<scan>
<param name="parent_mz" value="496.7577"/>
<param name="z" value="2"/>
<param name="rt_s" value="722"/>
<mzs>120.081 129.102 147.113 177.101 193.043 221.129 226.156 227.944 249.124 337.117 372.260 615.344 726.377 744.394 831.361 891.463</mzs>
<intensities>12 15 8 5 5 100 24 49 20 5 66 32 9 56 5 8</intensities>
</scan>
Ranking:
1. TFEGADPKK [0.99]
Formula: C44H69N11O15 | Theoretical neutral mass: 991.4975 Da | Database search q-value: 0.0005 | Precursor neutral mass: 991.501 Da | Residues the ladder does not order: G4-D6, P7-K8
Peak identities:
120.081  imm F
129.102  y1-H2O
147.113  y1
221.129  a2
226.156  int PK
249.124  b2
372.260  y3
615.344  y6
726.377  y7-H2O
744.394  y7
891.463  y8

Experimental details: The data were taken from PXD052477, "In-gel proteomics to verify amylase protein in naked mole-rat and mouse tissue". Species in the dataset: Mus musculus and Heterocephalus glaber. Digested with trypsin. The measurements used Orbitrap Exploris 480 as the mass spectrometer and HCD for fragmentation.